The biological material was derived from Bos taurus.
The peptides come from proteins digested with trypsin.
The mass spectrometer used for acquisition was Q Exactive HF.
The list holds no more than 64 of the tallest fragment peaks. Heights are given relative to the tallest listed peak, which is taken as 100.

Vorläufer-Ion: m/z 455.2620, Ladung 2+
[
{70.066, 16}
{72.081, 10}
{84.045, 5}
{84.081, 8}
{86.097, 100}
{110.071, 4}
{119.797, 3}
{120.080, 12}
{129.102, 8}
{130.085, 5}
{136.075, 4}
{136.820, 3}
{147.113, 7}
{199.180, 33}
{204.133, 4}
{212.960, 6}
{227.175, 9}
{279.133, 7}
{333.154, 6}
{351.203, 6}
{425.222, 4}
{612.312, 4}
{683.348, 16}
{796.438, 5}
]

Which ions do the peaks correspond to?
147.113: y(1) +K
204.133: y(2) +G
351.203: y(3) +F
612.312: y(5) +NF
683.348: y(6) +A
796.438: y(7) +L
227.175: b(2) +IL
129.102: y(1)-H2O
130.085: y(1)-NH3
199.180: a(2)
333.154: internal-ANF
84.081: immonium K-NH3
86.097: immonium L/I
120.080: immonium F

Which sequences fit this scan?
1. ILANFFGK (99%)

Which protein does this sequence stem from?
Kynurenine aminotransferase 1 (KYAT1, A0AAA9TKC4), residues 90 to 97; the same sequence is also encoded elsewhere (other genes: 1).

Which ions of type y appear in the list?
y1, y2, y3, y5, y6 and y7.